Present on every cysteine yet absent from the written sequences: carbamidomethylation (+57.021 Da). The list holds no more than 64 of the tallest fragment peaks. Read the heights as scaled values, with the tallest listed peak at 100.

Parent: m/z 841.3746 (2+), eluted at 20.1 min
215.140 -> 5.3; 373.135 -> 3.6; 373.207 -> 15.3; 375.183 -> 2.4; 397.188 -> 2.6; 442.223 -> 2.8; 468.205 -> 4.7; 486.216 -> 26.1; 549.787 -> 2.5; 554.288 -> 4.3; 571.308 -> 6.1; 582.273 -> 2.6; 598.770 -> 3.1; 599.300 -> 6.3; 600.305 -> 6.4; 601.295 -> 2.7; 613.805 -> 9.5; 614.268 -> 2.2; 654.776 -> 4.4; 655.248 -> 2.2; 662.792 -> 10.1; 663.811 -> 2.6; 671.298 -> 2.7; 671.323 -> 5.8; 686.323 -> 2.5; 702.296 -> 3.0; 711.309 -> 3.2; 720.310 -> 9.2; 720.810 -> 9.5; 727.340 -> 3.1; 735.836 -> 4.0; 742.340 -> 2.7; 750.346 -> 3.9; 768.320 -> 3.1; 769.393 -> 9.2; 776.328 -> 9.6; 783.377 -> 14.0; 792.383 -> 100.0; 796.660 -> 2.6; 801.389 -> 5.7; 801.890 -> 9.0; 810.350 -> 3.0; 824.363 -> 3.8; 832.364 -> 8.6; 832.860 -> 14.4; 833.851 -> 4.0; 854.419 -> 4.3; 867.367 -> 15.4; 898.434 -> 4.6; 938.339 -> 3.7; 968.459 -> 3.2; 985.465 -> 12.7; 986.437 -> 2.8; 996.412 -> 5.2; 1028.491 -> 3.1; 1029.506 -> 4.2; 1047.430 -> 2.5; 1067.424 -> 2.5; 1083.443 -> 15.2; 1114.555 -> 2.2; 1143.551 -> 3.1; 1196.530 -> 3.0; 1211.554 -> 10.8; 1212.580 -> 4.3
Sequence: LEDQLSEGRNS(+79.97)PEK (prob. 99%)
Chemical formula: C65H109N20O30P | Precursor error: -0.6 ppm | Bonds covered: 10 of 13 | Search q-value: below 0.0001 | Taxon: Homo sapiens | Residues whose order the peaks leave open: L1-E2, N10-S11, P12-E13
Fragment matches: 215.140: a2, 373.135: internal-EDQ, 373.207: y3, 442.223: y4-H3PO4, 468.205: b4-H2O, 486.216: b4, 549.787: y10-H3PO4++, 571.308: a5, 582.273: b5-NH3, 598.770: y10++, 599.300: b5, 613.805: y11-H3PO4++, 662.792: y11++, 671.323: y12-H3PO4++, 686.323: b6, 711.309: y12-H2O++, 720.310: y12++, 720.810: y12++ M+1, 735.836: y13-H3PO4++, 768.320: b13++, 769.393: y7-H3PO4, 776.328: y13-NH3++, 792.383: precursor-H3PO4++, 810.350: y6, 832.364: precursor-H2O++, 832.860: precursor-NH3++, 867.367: y7, 898.434: y8-H3PO4, 985.465: y9-H3PO4, 996.412: y8, 1028.491: b9, 1083.443: y9, 1196.530: y10, 1211.554: b11-H3PO4

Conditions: The sample under study is from Homo sapiens. Proteolysis was carried out with trypsin. Run on autoflex.